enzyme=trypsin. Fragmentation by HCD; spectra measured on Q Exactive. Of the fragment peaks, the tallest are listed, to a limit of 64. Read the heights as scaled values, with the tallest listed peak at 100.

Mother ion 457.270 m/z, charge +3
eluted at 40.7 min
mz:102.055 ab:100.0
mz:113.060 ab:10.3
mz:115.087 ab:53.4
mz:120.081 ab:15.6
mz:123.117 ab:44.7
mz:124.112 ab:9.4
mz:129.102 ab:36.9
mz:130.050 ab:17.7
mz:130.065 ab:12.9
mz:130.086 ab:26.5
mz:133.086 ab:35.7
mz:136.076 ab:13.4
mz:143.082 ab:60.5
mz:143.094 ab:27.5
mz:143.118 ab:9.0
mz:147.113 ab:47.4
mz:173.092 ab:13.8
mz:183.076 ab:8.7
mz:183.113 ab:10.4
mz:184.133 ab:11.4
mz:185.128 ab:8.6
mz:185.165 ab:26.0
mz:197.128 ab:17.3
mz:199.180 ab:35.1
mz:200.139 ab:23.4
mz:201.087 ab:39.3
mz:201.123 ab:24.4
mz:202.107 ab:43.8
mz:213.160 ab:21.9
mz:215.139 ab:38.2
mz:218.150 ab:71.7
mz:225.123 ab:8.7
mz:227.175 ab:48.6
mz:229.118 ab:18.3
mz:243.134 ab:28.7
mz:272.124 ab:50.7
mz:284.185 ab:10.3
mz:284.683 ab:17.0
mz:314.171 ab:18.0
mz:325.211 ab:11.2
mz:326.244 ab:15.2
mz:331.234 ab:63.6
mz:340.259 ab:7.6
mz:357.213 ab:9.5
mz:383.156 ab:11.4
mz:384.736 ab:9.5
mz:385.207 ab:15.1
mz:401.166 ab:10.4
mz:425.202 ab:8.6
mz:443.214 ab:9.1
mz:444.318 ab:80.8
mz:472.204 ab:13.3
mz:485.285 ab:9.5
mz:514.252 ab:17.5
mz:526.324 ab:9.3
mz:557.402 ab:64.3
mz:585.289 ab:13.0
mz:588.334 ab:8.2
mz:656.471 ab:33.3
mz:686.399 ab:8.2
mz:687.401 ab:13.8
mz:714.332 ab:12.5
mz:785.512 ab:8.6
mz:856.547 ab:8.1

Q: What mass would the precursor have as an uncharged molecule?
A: Neutral mass = 3 × (m/z − 1.00728) = 1368.788 Da.

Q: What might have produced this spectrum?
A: AAEIEAEVILLAK (prob. 0.99)

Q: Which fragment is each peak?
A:
m/z 102.055: imm. E
m/z 444.318: y4
m/z 218.150: y2
m/z 557.402: y5
m/z 331.234: y3
m/z 143.082: b2
m/z 115.087: a2
m/z 272.124: b3
m/z 227.175: internal IL
m/z 147.113: y1
m/z 201.087: internal AE
m/z 215.139: internal EI-28
m/z 129.102: y1-18
m/z 199.180: internal IL-28
m/z 656.471: y6
m/z 243.134: internal EI
m/z 130.086: y1-17
m/z 185.165: internal VI-28
m/z 201.123: y2-17
m/z 200.139: y2-18
m/z 213.160: internal VI
m/z 229.118: internal EV
m/z 314.171: internal AEI
m/z 514.252: b5
m/z 326.244: internal VIL
m/z 385.207: b4
m/z 173.092: internal AE-28
m/z 585.289: b6
m/z 714.332: b7
m/z 357.213: a4
m/z 443.214: internal AEIE
m/z 183.076: internal AE-18
m/z 225.123: internal EI-18
m/z 785.512: y7
m/z 185.128: internal LA
m/z 856.547: y8
m/z 340.259: internal ILL

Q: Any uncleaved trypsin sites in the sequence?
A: Zero missed sites.